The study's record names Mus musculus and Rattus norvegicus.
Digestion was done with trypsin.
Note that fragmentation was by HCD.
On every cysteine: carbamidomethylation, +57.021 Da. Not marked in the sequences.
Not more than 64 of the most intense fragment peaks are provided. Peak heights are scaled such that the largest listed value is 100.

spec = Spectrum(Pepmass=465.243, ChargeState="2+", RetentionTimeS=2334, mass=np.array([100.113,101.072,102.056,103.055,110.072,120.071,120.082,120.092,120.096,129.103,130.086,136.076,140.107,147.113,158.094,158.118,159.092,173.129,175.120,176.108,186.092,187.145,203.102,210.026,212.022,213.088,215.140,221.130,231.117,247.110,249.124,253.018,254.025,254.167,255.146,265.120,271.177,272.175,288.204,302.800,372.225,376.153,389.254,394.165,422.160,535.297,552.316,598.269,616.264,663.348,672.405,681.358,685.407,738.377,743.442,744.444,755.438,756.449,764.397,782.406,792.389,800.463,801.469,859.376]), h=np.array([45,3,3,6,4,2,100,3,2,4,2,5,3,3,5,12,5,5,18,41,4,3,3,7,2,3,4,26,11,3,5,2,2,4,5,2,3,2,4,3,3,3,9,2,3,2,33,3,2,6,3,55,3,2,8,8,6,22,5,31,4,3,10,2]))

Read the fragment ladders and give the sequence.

The uncharged mass of the precursor at m/z 465.243 (2+) is 928.471 Da.

y series, reading in from the C-terminus, initial value water plus a proton (19.018):
y1 175.120: +156.102 = R
y2 288.204: +113.084 = L/I
y3 389.254: +101.050 = T
y4 552.316: +163.062 = Y
y5 681.358: +129.042 = E
y6 782.406: +101.048 = T
Intact peptide (MH+) less the final y ion: 147.07 = F

Peptide: FTEYTLR | calculated mass: 928.465 Da. Telling L from I takes more than these masses.

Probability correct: 0.99
Identified fragments: 102.056 = imm(E); 120.082 = imm(F); 136.076 = imm(Y); 158.094 = y1-NH3; 175.120 = y1; 187.145 = int(TL-CO); 215.140 = int(TL); 221.130 = a2; 231.117 = b2-H2O; 247.110 = int(YT-H2O); 249.124 = b2; 265.120 = int(YT); 271.177 = y2-NH3; 288.204 = y2; 372.225 = y3-NH3; 376.153 = int(TEY-H2O); 389.254 = y3; 394.165 = int(TEY); 552.316 = y4; 663.348 = y5-H2O; 681.358 = y5; 764.397 = y6-H2O; 782.406 = y6